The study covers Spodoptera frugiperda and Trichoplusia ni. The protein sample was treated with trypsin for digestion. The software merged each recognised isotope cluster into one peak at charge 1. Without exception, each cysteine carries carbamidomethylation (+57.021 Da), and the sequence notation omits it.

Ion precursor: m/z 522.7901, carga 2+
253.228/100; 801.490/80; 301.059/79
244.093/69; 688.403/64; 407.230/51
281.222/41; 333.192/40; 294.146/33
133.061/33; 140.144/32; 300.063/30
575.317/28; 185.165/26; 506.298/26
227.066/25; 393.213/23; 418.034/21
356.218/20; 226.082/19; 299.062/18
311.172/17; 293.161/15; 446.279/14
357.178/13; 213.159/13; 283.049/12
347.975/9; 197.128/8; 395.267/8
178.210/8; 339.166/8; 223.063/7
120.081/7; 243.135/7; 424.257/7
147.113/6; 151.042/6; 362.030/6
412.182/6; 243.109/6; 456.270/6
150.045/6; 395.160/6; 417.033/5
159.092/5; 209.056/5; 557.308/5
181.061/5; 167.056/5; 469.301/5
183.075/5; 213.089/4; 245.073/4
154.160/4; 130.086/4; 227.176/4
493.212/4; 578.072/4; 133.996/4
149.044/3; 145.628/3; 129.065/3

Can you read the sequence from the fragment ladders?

The precursor appears at m/z 522.7901 with charge 2+; its neutral mass is 1043.566 Da.

Starting from water plus a proton (19.018), the y series reads from the C-terminus:
y1 147.113: +128.095 = K
y2 333.192: +186.079 = W
y3 446.279: +113.087 = L/I
y4 575.317: +129.038 = E
y5 688.403: +113.086 = L/I
y6 801.490: +113.087 = L/I
From the last y ion to the whole peptide (MH+): 243.08 = perhaps D + Q, or E + N, or G + W (order unknown)

b series, N-terminal end first, starting from the mass of a proton (1.007):
b2 244.093: +243.086 = perhaps D + Q, or E + N, or G + W (order unknown)
b3 357.178: +113.085 = L/I

Result: <gap 243.086>LLELWK, incomplete where a mass is shown. Any L could be I.

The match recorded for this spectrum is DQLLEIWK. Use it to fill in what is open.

243.086 = DQ (calculated 243.086)
Its calculated mass is 1043.565 Da, and the precursor gives 1043.566.

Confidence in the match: high, 99%
Fragment matches: y1 (147.113) | y2 (333.192) | y3 (446.279) | y4 (575.317) | y5 (688.403) | y6 (801.490) | b2 (244.093) | b3 (357.178) | y1-NH3 (130.086) | y4-H2O (557.308) | y7-H2O 2+ (456.270) | b2-H2O (226.082) | b2-NH3 (227.066) | b3-H2O (339.166) | internal LLE (356.218) | internal LLEI (469.301) | immonium W (159.092)